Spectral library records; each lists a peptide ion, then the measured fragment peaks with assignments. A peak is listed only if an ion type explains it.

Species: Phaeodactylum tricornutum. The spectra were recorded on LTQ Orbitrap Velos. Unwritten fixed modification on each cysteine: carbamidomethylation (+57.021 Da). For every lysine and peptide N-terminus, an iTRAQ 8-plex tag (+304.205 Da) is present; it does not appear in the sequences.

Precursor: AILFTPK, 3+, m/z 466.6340
221.128; 60 internal-FT-CO
249.123; 105 internal-FT
274.688; 633 y2(2+)
325.212; 56 y3(2+)
376.247; 450 b1
389.741; 72 y4-H2O(2+)
451.315; 479 y1
460.632; 98 p-H2O(3+)
461.337; 88 a2
489.331; 883 b2
548.368; 976 y2
574.421; 66 a3
602.415; 999 b3
649.417; 83 y3
721.488; 46 a4
749.484; 278 b4
778.476; 61 y4-H2O
850.532; 42 b5
Match confidence: 99%

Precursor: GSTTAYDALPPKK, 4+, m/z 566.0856
136.076; 215 imm. Y
279.098; 85 internal-YD
350.135; 71 internal-AYD
359.912; 209 y4(3+)
451.314; 104 y1
490.838; 141 y3(2+)
539.363; 999 y4(2+)
595.903; 70 y5(2+)
633.350; 79 b4-H2O
651.359; 92 b4
688.940; 54 y7(2+)
722.396; 224 b5
1000.488; 165 b7
1071.522; 190 b8
Match confidence: 99%

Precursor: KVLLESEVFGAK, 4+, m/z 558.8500
102.055; 45 imm. E
205.097; 61 internal-FG
261.679; 31 y2(2+)
305.215; 45 cleaved tag
363.725; 58 y4(2+)
369.258; 30 b1(2+)
418.792; 93 b2(2+)
451.315; 278 y1
475.333; 158 b3(2+)
522.352; 124 y2
531.875; 145 b4(2+)
579.374; 479 y3
596.396; 229 b5(2+)
630.908; 91 b6-H2O(2+)
639.911; 159 b6(2+)
695.428; 199 b7-H2O(2+)
704.434; 999 b7(2+)
726.442; 211 y4
744.963; 33 b8-H2O(2+)
753.969; 375 b8(2+)
856.009; 31 b10(2+)
Match confidence: 99%

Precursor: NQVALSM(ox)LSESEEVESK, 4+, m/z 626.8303
102.055; 304 imm. E
201.123; 134 internal-LS
217.064; 116 internal-SM(ox)-H2O
217.082; 200 internal-SE
229.118; 147 internal-EV
235.075; 129 internal-SM(ox)
259.092; 116 internal-EE
305.215; 133 cleaved tag
346.125; 145 internal-ESE
348.159; 101 internal-LSM(ox)
419.253; 211 b1
451.314; 722 y1
538.348; 999 y2
547.311; 712 b2
646.380; 428 b3
649.380; 152 y3-H2O
667.390; 789 y3
717.417; 771 b4
766.458; 276 y4
830.502; 502 b5
899.525; 104 b6-H2O
917.532; 129 b6
1064.569; 254 b7
1111.581; 103 y7
1177.659; 178 b8
Match confidence: 99%

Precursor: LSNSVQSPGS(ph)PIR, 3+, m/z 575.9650
175.118; 470 y1
202.083; 148 internal-SN
305.207; 255 cleaved tag
353.673; 369 y6(2+)
385.254; 700 y3
418.291; 774 b1
487.306; 241 b2-H2O
505.322; 296 b2
511.297; 340 y5-H3PO4
608.349; 999 y6-H3PO4
609.280; 118 y5
619.364; 632 b3
678.405; 146 a4
688.384; 891 b4-H2O
695.379; 743 y7-H3PO4
706.397; 990 b4
787.454; 229 b5-H2O
793.356; 160 y7
805.446; 316 b5
823.440; 616 y8-H3PO4
904.383; 283 y8-NH3
922.513; 137 y9-H3PO4
Match confidence: 99%